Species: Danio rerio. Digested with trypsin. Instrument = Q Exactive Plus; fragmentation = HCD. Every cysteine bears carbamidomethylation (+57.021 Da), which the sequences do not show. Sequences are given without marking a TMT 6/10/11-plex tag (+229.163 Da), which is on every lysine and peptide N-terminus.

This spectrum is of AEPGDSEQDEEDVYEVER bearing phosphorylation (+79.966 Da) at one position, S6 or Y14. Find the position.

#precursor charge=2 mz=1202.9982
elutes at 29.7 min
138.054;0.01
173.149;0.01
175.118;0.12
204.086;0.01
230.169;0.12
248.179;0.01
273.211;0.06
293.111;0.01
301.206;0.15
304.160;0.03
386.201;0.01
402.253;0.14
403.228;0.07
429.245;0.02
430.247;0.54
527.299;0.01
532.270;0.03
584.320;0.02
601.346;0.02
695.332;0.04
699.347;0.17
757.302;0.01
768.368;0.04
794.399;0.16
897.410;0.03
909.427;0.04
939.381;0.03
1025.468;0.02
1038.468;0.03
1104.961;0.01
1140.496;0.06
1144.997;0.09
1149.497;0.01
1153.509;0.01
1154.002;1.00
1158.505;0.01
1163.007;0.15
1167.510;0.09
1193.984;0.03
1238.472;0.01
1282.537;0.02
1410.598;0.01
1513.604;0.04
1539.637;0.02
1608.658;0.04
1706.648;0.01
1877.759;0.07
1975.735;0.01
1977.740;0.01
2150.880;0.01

The modification must be on S6, not on Y14, to fit y5 at 695.332, y6 at 794.399 and y9 at 1167.510. So it is S6: AEPGDS(ph)EQDEEDVYEVER.

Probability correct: 0.99
Fragment ions: y1 (175.118) | whole tag (230.169) | a1 (273.211) | int(YE) (293.111) | b1 (301.206) | y2 (304.160) | y3-NH3 (386.201) | a2 (402.253) | y3 (403.228) | b2 (430.247) | b3 (527.299) | y4 (532.270) | b4 (584.320) | y5 (695.332) | b5 (699.347) | b6-H3PO4 (768.368) | y6 (794.399) | b7-H3PO4 (897.410) | y7 (909.427) | y16-H3PO4^2+ (939.381) | b8-H3PO4 (1025.468) | y8 (1038.468) | b9-H3PO4 (1140.496) | y9-H2O (1149.497) | parent-H3PO4^2+ (1154.002) | y9 (1167.510) | parent-H2O^2+ (1193.984) | b9 (1238.472) | y10 (1282.537) | y11 (1410.598) | b12-H3PO4 (1513.604) | y12 (1539.637) | y13-H3PO4 (1608.658) | y13 (1706.648) | y16-H3PO4 (1877.759) | y16 (1975.735)